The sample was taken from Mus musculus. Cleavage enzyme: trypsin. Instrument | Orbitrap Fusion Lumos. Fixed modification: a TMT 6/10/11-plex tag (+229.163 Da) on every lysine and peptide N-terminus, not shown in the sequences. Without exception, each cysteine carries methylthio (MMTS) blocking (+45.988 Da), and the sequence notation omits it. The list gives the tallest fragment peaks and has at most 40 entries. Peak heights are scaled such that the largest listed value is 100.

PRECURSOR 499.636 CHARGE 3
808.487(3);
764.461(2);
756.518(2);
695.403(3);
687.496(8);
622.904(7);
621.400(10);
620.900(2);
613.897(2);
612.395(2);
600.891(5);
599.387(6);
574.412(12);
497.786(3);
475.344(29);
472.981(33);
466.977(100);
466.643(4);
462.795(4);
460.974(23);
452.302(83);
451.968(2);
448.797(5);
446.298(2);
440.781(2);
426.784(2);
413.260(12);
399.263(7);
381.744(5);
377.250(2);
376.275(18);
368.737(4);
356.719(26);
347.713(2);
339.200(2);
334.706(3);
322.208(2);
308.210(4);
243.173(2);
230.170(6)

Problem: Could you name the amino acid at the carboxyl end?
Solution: It is lysine (K).

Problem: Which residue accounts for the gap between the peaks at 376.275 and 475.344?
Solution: Gap: 99.069 | Match: valine (V) | Residue mass: 99.068

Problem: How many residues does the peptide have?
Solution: It contains 9 residues.

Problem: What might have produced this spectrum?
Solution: VRGTS(ph)LVVK
Confidence in the match: 0.95

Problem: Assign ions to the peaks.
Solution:
- intact tag, 230.170
- b2(2+), 243.173
- b4(2+), 322.208
- b5-H3PO4(2+), 356.719
- y1, 376.275
- b6-H3PO4(2+), 413.260
- b7-H3PO4(2+), 462.795
- precursor-H3PO4(3+), 466.977
- y2, 475.344
- y3, 574.412
- y4, 687.496
- y5-H3PO4, 756.518

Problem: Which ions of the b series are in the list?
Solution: b2 and b4.

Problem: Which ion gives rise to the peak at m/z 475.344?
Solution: The peak at m/z 475.344 comes from y2, that is, the last 2 residues (VK), charge 1+.

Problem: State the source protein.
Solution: Titin (Ttn, A2ASS6), residues 32071 to 32079.